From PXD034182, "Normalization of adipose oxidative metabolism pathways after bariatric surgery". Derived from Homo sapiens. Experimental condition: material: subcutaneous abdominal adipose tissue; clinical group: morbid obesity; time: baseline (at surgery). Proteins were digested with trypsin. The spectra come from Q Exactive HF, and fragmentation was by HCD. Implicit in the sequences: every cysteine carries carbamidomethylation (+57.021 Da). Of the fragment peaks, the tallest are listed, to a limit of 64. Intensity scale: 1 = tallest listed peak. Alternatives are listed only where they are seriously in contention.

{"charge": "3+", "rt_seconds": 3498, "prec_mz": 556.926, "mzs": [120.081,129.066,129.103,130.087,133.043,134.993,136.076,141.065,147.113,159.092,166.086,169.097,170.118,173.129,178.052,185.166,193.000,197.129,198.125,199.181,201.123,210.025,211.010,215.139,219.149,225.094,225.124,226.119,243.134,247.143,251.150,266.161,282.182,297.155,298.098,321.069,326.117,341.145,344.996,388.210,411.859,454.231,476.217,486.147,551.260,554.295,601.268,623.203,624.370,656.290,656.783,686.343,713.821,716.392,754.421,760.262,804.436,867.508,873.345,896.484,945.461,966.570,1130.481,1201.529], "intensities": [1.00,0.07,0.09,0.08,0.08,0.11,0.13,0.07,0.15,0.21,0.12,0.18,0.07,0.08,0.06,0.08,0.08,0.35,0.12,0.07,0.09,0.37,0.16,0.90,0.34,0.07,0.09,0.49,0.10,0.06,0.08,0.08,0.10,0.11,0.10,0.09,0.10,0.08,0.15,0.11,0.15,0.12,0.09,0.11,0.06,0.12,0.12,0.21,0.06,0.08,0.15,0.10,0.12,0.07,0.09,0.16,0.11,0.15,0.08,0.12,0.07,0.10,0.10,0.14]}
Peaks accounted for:
  166.09 y1
  326.12 y2
  486.15 y3
  623.20 y4
  760.26 y5
  873.35 y6
  1130.48 y9
  1201.53 y10
  601.27 y10++
  713.82 y12++
  476.22 y12+++
  243.13 b2
  656.29 y11-H2O++
  656.78 y11-NH3++
  225.12 b2-H2O
  215.14 a2
  551.26 prec-NH3+++
  297.16 int PQA
  388.21 int LHH
  554.30 int PQASGL
  120.08 imm(F)
  133.04 imm(C(cam))
Match: ELPQASGLLHHCCF (0.99)
Modifications: only the fixed ones | Molecular formula: C72H109N21O21S2 | Monoisotopic mass: 1667.7548 Da | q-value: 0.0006 | Protein match: Amine oxidase [copper-containing] 3 (AOC3, Q16853) | Measured neutral mass: 1667.756 Da